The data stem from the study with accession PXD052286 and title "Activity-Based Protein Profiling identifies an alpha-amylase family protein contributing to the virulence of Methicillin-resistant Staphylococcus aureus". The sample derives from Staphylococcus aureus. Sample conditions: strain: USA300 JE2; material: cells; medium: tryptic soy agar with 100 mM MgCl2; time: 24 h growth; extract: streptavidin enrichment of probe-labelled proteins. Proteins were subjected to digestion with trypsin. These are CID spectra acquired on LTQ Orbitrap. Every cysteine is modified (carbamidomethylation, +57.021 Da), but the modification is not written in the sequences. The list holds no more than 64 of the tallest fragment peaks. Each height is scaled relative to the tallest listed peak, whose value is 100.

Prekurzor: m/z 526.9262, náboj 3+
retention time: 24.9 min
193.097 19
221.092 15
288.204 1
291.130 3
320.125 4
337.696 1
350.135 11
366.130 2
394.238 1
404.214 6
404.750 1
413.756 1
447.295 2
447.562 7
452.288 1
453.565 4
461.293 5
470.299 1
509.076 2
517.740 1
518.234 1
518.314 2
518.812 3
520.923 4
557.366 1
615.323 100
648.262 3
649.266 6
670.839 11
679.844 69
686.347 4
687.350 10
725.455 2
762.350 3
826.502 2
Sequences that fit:
- GYEPTDELKEEIR, 90%
Calculated mass: 1577.7573 Da | Backbone bonds with an ion: 5 of 12 | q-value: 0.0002 | Residues whose order the peaks leave open: G1-Y2, P4-E7, K9-E11, I12-R13
Explained peaks: 288.204: y_2, 337.696: y_5^2, 394.238: y_6^2, 615.323: y_10^2, 679.844: y_11^2, 453.565: y_11^3, 221.092: b_2, 350.135: b_3, 670.839: y_11-H2O^2, 193.097: a_2, 520.923: precursor-H2O^3